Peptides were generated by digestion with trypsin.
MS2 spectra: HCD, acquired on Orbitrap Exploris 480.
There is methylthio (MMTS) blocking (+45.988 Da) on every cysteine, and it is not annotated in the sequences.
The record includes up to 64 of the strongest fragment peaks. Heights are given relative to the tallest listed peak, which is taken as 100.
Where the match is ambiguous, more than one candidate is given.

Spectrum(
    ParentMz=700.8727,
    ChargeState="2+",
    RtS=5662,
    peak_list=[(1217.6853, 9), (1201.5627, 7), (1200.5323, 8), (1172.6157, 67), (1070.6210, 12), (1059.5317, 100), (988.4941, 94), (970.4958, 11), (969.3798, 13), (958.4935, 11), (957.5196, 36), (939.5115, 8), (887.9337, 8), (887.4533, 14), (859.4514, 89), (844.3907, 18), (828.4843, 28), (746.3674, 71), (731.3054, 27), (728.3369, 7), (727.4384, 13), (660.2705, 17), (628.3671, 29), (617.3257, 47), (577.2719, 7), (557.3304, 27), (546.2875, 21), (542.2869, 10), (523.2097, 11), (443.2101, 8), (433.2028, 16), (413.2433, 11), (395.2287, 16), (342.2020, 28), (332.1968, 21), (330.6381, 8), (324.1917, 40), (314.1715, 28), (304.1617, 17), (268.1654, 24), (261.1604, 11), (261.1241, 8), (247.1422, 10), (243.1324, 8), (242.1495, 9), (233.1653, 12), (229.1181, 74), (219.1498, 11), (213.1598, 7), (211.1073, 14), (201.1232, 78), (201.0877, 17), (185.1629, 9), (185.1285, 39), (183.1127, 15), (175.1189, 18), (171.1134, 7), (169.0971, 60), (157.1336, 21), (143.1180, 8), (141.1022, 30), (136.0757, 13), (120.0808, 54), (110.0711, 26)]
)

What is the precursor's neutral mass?
The value is 1399.731 Da, the product of (m/z − 1.00728) and 2.

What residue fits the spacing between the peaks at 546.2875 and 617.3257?
The gap comes to 71.0382. The residue that fits is alanine (A), residue mass 71.0371.

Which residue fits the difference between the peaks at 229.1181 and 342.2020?
Gap: 113.0839 | Match: leucine or isoleucine (L/I) | Residue mass: 113.0841

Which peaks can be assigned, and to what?
175.1189  y1
304.1617  y2
433.2028  y3
546.2875  y4
617.3257  y5
746.3674  y6
859.4514  y7
988.4941  y8
1059.5317  y9
1172.6157  y10
229.1181  b2
342.2020  b3
413.2433  b4
542.2869  b5
211.1073  b2-H2O
324.1917  b3-H2O
395.2287  b4-H2O
201.1232  a2
185.1629  VL-CO internal
201.0877  AE internal
213.1598  VL internal
243.1324  EL internal
314.1715  LAE internal
443.2101  AELE internal

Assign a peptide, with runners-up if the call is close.
EVLAELEALEER, 0.99
Another precursor seems to contribute: ALFLETVAPAIEK [z=2] - b2 185.1285, b3 332.1968, y5 557.3304, y6 628.3671, y7 727.4384, y8 828.4843, y9 957.5196, y11 1217.6853